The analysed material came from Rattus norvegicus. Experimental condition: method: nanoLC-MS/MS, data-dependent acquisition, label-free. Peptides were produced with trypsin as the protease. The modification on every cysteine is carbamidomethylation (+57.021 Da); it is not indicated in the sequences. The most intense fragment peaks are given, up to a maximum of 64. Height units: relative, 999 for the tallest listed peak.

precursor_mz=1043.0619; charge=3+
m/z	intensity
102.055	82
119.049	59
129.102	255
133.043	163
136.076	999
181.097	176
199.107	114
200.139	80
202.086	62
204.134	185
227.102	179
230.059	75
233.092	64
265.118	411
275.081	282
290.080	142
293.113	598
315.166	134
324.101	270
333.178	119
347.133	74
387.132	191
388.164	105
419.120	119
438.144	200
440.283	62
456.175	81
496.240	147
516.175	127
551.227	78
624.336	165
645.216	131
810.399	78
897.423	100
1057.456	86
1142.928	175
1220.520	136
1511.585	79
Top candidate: YEYCNIPECEEECMYCSGEKYEGK, 0.99
PTMs: only the fixed ones
Calculated monoisotopic mass: 3126.1697 Da
Precursor error: -1.9 ppm
Share of listed intensity explained: 90%
From protein: Plasminogen (Plg, Q01177)
Annotation: 136.076 imm(Y), 293.113 b2, 265.118 a2, 275.081 int CN, 324.101 int YC, 129.102 y1-H2O, 438.144 int YCN, 387.132 int PEC, 204.134 y2, 227.102 int PE, 1142.928 y18++, 624.336 y5, 133.043 imm(C(cam)), 496.240 y4, 290.080 int EC, 1220.520 y10, 315.166 y3-H2O, 645.216 int PECEE, 516.175 int PECE, 333.178 y3, 419.120 int ECE, 199.107 int PE-CO, 388.164 int CNI, 897.423 y8, 1057.456 y9, 102.055 imm(E), 456.175 b3, 1511.585 y12, 551.227 int YCNI, 810.399 y7